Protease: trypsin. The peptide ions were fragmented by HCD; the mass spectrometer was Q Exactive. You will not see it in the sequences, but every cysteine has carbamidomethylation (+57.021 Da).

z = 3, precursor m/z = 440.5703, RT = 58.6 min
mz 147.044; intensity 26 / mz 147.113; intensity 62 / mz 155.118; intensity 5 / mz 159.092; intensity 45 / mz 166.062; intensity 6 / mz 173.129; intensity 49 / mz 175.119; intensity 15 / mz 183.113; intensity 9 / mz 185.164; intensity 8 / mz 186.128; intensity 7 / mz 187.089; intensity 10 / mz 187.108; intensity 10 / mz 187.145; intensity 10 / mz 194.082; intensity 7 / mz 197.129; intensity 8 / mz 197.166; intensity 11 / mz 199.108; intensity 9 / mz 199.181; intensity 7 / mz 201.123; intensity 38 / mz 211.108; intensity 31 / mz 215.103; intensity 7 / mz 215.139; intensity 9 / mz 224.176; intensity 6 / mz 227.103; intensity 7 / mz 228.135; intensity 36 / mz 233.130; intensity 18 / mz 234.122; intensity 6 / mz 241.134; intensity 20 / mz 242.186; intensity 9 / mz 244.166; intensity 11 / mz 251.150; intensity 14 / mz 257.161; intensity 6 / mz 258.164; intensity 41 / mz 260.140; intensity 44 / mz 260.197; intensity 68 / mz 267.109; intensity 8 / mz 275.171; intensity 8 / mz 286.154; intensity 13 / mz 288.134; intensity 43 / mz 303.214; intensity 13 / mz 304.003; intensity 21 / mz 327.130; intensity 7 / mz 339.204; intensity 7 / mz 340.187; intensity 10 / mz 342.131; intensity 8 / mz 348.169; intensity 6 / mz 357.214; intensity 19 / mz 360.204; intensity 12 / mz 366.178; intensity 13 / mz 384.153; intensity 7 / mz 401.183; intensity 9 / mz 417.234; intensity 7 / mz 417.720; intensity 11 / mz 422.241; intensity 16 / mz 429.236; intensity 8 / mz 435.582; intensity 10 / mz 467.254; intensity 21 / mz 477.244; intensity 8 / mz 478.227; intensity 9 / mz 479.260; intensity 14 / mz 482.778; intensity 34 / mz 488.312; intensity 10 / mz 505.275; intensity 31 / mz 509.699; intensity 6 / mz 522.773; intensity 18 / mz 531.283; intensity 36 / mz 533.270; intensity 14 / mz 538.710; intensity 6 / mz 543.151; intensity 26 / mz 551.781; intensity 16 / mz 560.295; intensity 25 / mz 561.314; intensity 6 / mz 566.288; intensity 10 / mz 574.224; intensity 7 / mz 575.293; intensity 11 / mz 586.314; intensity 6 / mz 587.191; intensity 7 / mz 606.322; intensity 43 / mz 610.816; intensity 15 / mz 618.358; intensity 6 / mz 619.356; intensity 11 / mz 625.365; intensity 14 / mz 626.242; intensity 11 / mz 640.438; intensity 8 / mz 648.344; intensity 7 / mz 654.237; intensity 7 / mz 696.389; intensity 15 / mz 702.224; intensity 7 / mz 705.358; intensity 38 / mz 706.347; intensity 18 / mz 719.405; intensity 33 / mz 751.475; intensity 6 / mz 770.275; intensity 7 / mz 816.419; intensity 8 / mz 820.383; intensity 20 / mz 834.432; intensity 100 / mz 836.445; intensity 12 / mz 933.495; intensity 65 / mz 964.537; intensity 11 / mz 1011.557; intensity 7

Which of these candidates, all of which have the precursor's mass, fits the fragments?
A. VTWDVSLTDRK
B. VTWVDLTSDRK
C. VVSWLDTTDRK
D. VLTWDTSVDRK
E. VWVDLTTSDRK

(B)
Matched fragment ions of the b and y series: 9 for A, 13 for B, 3 for C, 3 for D and 6 for E.

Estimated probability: 0.99
Peak labels:
147.113	y1
159.092	W immonium
173.129	a2
183.113	b2-H2O
201.123	b2
303.214	y2
360.204	y6++
401.183	WVD internal
417.720	y7++
429.236	VDLT internal
467.254	y8++
505.275	y4
551.781	y9-NH3++
560.295	y9++
606.322	y5
610.816	y10++
719.405	y6
816.419	y7-H2O
834.432	y7
933.495	y8
Probable second peptide in the scan: KLDPELHLDIK (3+), giving b2 242.186, y2 260.197, b3 357.214, y4 488.312, y5 625.365, b6 696.389